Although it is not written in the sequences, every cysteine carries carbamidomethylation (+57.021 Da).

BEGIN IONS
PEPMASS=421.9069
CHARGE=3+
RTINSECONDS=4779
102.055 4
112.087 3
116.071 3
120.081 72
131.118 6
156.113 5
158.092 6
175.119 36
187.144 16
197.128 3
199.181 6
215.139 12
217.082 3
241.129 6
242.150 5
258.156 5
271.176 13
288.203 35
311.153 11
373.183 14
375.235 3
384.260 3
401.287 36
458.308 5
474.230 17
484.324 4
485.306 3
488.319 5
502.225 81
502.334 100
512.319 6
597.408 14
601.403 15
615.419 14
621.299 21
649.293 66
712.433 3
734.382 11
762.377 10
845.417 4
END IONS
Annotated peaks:
102.055: imm E
112.087: imm R-17
120.081: imm F
158.092: y1-17
175.119: y1
187.144: int. LT-28
197.128: int. LT-18
215.139: int. LT
241.129: b2-17
258.156: b2
271.176: y2-17
288.203: y2
373.183: b3
384.260: y3-17
401.287: y3
474.230: a4
484.324: y4-18
485.306: y4-17
502.225: b4
502.334: y4
597.408: y5-18
615.419: y5
621.299: a5
649.293: b5
734.382: a6
762.377: b6
845.417: b7-18
Shortlist:
#1 TRDEFLTLIR (0.99)
Molecular formula: C56H94N16O17
Theoretical neutral mass: 1262.6983 Da
Error: +0.5 ppm
Explained intensity: 89%
Bonds covered: 8 of 9
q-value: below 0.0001
Source protein: GTP cyclohydrolase 1 (gch1, A0A8P4KT76)
Location: 252-261
Taxon: Dicentrarchus labrax
Observed mass: 1262.699 Da

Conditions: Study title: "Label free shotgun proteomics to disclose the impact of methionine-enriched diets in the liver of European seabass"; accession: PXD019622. Taxonomy: Dicentrarchus labrax. The sample: material: liver; time: 85 days of feeding. Peptides were produced with trypsin as the protease. Instrument of acquisition: Q Exactive.